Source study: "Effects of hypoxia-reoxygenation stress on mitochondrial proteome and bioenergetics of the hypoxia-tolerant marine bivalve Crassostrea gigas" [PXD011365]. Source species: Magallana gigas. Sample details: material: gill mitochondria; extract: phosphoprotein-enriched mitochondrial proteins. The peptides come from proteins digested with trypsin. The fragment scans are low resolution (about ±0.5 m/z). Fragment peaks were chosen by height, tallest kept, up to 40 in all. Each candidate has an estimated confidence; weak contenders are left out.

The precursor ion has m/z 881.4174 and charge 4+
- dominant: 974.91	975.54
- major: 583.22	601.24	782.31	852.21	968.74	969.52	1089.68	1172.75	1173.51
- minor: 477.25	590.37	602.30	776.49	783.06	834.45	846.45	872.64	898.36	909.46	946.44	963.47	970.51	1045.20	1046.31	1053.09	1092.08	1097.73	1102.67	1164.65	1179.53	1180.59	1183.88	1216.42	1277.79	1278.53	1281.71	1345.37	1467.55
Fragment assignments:
  477.25 y4+
  583.22 b6-H2O+
  590.37 y5+
  601.24 b6+
  602.30 b6+ 13C
  782.31 y20+++
  834.45 y7+
  852.21 y22+++
  898.36 b9+
  909.46 b18++
  946.44 y8-NH3+
  963.47 y8+
  969.52 b10+
  970.51 b10+ 13C
  974.91 y26+++
  1046.31 y17++ or y28+++
  1172.75 y20++
  1179.53 b12+
  1180.59 b12+ 13C
  1216.42 b23++
  1277.79 y22++
  1345.37 b25++
  1467.55 b27++
Call: GTVEDVPSLAPLPGVQKEPEEEEEEDELNESK - 0.90
Theoretical neutral mass: 3521.6421 Da
Error: -0.4 ppm
Explained intensity: 63%
Cleavages seen: 10 of 31
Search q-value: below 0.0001